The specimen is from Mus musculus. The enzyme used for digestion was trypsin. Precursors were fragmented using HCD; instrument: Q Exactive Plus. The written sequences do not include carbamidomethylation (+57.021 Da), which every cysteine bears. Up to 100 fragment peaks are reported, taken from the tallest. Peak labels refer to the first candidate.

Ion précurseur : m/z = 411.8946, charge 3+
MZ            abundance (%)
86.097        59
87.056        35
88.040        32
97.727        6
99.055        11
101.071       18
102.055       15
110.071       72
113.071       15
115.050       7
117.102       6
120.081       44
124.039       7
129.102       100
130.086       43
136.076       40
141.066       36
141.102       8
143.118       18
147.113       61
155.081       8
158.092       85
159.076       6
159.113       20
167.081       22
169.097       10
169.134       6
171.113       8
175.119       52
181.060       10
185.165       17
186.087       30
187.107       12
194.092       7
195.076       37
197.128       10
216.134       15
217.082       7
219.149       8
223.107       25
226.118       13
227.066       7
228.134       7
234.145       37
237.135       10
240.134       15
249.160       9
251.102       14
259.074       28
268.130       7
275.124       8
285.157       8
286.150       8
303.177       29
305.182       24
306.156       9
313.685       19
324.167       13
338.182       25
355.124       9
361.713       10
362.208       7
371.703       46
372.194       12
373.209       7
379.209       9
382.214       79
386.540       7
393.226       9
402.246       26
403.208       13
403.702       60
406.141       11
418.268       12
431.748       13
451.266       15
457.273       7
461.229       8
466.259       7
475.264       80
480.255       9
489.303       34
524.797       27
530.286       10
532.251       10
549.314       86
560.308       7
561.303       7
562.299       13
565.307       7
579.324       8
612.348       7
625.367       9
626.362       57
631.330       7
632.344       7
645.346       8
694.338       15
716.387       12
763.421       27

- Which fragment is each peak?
  147.11 -> y1 +K | 234.15 -> y2 +S | 305.18 -> y3 +A | 418.27 -> y4 +L | 489.30 -> y5 +A | 626.36 -> y6 +H | 313.69 -> y6(2+) | 763.42 -> y7 +H | 382.21 -> y7(2+) | 431.75 -> y8(2+) +V | 475.26 -> y9(2+) +S | 524.80 -> y10(2+) +V | 186.09 -> b2 +NA | 285.16 -> b3 +V | 129.10 -> y1-18 | 130.09 -> y1-17 | 216.13 -> y2-18 | 373.21 -> y7-18(2+) | 466.26 -> y9-18(2+) | 268.13 -> b3-17 | 87.06 -> a1 | 158.09 -> a2 | 141.07 -> internal-AS-18 | 143.12 -> internal-AV-28 | 159.08 -> internal-AS | 159.11 -> internal-VS-28 | 169.10 -> internal-VS-18 | 171.11 -> internal-AV | 187.11 -> internal-VS | 237.14 -> internal-VH | 275.12 -> internal-HH | 306.16 -> internal-SVH-18 | 324.17 -> internal-SVH | 393.23 -> internal-HALA | 461.23 -> internal-SVHH | 86.10 -> immonium L/I | 110.07 -> immonium H

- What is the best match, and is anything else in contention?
  NAVSVHHALASK
Estimated probability: 99%
Runners-up: none close